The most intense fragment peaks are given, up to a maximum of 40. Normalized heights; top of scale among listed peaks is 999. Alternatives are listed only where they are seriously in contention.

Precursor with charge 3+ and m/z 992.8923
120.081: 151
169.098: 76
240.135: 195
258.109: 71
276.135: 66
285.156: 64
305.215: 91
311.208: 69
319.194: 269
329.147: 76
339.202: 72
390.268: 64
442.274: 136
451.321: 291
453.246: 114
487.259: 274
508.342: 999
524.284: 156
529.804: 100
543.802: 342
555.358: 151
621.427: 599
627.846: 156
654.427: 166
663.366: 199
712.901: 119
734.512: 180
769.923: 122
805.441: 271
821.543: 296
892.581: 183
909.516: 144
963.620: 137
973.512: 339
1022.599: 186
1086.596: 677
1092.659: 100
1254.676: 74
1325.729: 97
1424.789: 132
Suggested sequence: (+304.21)-HLVM(+15.99)GDIPAAVNAFQEAASLLGK(+304.21) (confident, 99%)
Molecular formula: C121[13C]14H220N30[15N]4O38S
Theoretical neutral mass: 2975.6400 Da
Precursor mass error: +5.1 ppm
Cleavages seen: 18 of 22
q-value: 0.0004
Taxon: Homo sapiens
Measured neutral mass: 2975.655 Da
Residues whose order the peaks leave open: M4-D6, P8-A9, F14-Q15
Identified fragments:
451.321,y1
508.342,y2
621.427,y3
734.512,y4
821.543,y5
892.581,y6
963.620,y7
1092.659,y8
442.274,b1
555.358,b2
654.427,b3
973.512,b6
487.259,b6++
1086.596,b7
543.802,b7++
1254.676,b9
627.846,b9++
1325.729,b10
663.366,b10++
1424.789,b11
712.901,b11++
769.923,b12++
805.441,b13++
909.516,b6-CH4SO
1022.599,b7-CH4SO
169.098,int. PA
240.135,int. PAA
258.109,int. QE
276.135,int. FQ
285.156,int. AVN
329.147,int. QEA
339.202,int. PAAV
453.246,int. PAAVN
524.284,int. PAAVNA
120.081,immonium F
305.215,whole tag

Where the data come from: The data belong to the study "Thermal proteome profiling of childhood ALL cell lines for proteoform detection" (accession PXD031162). Sample source (organism): Homo sapiens. Conditions of this sample: material: cells; health: childhood B cell precursor acute lymphoblastic leukemia; extract: soluble protein after heat treatment; fraction: 55. Proteins were subjected to digestion with trypsin. Tandem mass spectra were obtained on Q Exactive HF by means of HCD fragmentation.